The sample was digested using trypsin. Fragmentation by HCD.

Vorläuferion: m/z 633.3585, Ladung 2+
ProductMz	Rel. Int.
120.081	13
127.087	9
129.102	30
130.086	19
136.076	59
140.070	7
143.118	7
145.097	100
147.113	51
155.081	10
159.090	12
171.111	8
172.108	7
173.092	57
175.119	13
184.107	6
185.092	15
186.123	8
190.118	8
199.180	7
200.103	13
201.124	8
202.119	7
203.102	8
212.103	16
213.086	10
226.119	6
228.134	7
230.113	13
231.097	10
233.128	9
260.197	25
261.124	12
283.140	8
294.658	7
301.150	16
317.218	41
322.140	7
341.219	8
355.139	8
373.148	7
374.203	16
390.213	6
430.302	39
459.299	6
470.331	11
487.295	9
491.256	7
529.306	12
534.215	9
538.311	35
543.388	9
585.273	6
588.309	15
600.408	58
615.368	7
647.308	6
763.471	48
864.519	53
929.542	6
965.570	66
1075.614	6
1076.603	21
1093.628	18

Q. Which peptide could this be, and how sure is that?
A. TAQTTYGILGIK
Match confidence: very strong

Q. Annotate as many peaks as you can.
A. y1 147.113, y2 260.197, y3 317.218, y4 430.302, y5 543.388, y6 600.408, y7 763.471, y8 864.519, y9 965.570, y10 1093.628, b2 173.092, b3 301.150, y1-H2O 129.102, y1-NH3 130.086, y10-H2O 1075.614, y10-NH3 1076.603, y10-H2O++ 538.311, b2-H2O 155.081, b3-H2O 283.140, a2 145.097, internal GI-CO 143.118, internal GI 171.111, internal AQ-CO 172.108, internal TT-H2O 185.092, internal AQ 200.103, internal QT-CO 202.119, internal TT 203.102, internal QT-H2O 212.103, internal QT 230.113, internal TYG 322.140, internal GILG 341.219, Imm-Y 136.076

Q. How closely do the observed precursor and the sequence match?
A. The error is -0.2 ppm relative to the theoretical m/z of 633.3586.